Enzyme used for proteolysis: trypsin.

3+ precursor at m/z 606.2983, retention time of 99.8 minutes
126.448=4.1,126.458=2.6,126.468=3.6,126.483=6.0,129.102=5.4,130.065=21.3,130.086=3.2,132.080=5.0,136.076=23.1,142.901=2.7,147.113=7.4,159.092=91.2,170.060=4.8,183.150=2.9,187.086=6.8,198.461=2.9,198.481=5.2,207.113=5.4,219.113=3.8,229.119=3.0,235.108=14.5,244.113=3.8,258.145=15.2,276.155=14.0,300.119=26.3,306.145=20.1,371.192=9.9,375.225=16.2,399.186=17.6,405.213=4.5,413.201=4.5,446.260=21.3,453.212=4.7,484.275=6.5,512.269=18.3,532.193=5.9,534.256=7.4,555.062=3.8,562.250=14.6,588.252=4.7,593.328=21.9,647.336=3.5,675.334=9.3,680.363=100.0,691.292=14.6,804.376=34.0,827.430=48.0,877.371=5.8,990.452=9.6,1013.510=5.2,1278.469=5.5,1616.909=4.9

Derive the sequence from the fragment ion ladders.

The precursor ion at m/z 606.2983 carries charge 3+, so its neutral mass is 1815.873 Da.

y ladder as read from the C-terminus, with water plus a proton (19.018) as the base:
y1 147.113: +128.095 = K
y2 276.155: +129.042 = E
y3 375.225: +99.070 = V
y4 446.260: +71.035 = A
y5 593.328: +147.068 = F
y6 680.363: +87.035 = S
y7 827.430: +147.067 = F
y8 1013.510: +186.080 = W
Last y ion to whole peptide (MH+): 803.37 = residues left unassigned

Take a proton (1.007) as the start and read the b series from the N-terminus:
b 413.201: +412.194 = residues left unassigned
b 512.269: +99.068 = V
b 675.334: +163.065 = Y
b 804.376: +129.042 = E
b 990.452: +186.076 = W

That gives {412.194}VYEWFSFAVEK; these steps do not settle the rest.

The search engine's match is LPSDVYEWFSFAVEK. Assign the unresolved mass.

LPSD accounts for the 412.194 gap (calc. 412.196).
Whole peptide: calculated 1815.872 Da, measured 1815.873.

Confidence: 99%
Matched peaks: y1 (147.11), y2 (276.16), y3 (375.23), y4 (446.26), y5 (593.33), y6 (680.36), y7 (827.43), y8 (1013.51), b4 (413.20), b5 (512.27), b6 (675.33), b7 (804.38), b8 (990.45), y1-H2O (129.10), y1-NH3 (130.09), y2-H2O (258.15), y7-H2O 2+ (405.21), a2 (183.15), a5 (484.28), a6 (647.34), FS-CO internal (207.11), FA internal (219.11), VE internal (229.12), FS internal (235.11), PSD internal (300.12), SFA internal (306.15), PSDV internal (399.19), FSFA internal (453.21), PSDVY internal (562.25), PSDVYE internal (691.29), Imm-Y (136.08), Imm-W (159.09)